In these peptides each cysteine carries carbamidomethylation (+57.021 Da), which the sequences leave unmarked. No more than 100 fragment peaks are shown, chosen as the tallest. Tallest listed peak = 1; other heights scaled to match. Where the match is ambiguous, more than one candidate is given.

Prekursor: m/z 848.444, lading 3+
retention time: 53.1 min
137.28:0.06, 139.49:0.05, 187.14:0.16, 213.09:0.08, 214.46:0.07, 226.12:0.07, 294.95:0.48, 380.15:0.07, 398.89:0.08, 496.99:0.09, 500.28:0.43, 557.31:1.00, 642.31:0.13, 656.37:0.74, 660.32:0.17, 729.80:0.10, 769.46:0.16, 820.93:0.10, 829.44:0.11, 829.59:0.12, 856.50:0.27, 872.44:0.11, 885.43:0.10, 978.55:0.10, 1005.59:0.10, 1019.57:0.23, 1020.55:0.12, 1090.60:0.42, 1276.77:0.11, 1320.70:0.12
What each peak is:
- 500.28: y(4)
- 557.31: y(5)
- 656.37: y(6)
- 769.46: y(7)
- 856.50: y(8)
- 1019.57: y(9)
- 1090.60: y(10)
- 829.44: y(16)²⁺
- 660.32: b(7)
- 885.43: b(9)
- 820.93: y(16)-NH3²⁺
- 642.31: b(7)-H2O
- 187.14: a(2)
- 226.12: PQ internal
Possible sequences:
1. TLSTDAAPQPGLATQAYSLVGPEVR isolated at M+1, probability 75%
2. TLSTDAAPQPGLATQ(+0.98)AYSLVGPEVR, probability 10%
Either deamidation, or the instrument picked a heavier isotope.
Protein: CXADR-like membrane protein (CLMP, Q9H6B4)
Position in protein: 317-341
Species: Homo sapiens

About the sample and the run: The biological source of the sample is Homo sapiens. Enzyme used for proteolysis: trypsin. The peptide ions were fragmented by HCD.